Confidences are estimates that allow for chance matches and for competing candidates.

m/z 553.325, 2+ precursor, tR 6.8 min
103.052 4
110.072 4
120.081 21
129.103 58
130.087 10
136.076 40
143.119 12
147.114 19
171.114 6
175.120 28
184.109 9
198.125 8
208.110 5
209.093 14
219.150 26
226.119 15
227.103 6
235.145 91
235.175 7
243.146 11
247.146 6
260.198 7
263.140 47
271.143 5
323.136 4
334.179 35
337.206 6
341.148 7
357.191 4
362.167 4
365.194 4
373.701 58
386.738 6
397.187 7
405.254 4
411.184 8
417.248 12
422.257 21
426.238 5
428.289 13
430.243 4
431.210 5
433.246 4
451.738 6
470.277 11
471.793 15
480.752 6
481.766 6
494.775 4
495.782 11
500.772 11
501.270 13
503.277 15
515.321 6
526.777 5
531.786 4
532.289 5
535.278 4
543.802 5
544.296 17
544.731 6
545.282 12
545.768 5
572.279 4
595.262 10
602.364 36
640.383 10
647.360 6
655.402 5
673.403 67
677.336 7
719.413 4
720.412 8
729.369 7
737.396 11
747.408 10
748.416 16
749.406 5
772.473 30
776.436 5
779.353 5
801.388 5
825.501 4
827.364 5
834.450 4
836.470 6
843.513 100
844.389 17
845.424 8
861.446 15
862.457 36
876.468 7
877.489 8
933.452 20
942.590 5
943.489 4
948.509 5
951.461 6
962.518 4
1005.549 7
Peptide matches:
1) YVAVAGKGGVGK - 99%
Mods: none; Share of listed intensity explained: 47%; Cleavages seen: 7 of 11; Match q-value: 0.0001; From protein: CobQ/CobB/MinD/ParA nucleotide binding domain protein (DEACI_0223, A0A8S0X144); Residues: 4-15; Species: Acididesulfobacillus acetoxydans; Observed mass: 1104.635 Da; Stretches of unproven order: G6-K7, G8-G11
Peaks accounted for:
mz,ion
129.103,y1-H2O+
130.087,y1-NH3+
136.076,Imm-Y
143.119,int VA-CO
147.114,y1+
171.114,int VA
235.145,a2+
263.140,b2+
271.143,int GGVG
334.179,b3+
337.206,y8++
386.738,y9++
405.254,a4+
417.248,y5+
422.257,y10++
433.246,b4+
471.793,y11++
602.364,y7+
673.403,y8+
772.473,y9+
843.513,y10+
942.590,y11+
Looks chimeric with: NKNTMSPALK [z=2] - b2+ 243.146, y2+ 260.198, b3+ 357.191, y4+ 428.289, y5+ 515.321, y7+ 747.408

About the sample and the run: The sample derives from Acididesulfobacillus acetoxydans. The sample: strain: DSM 29876; material: cells; medium: anoxic basal medium with glycerol and yeast extract; time: mid-exponential phase; treatment: nitrate as electron acceptor (20 mM nitrate). Protein digestion was performed with trypsin. Acquired on Orbitrap Exploris 480 with HCD.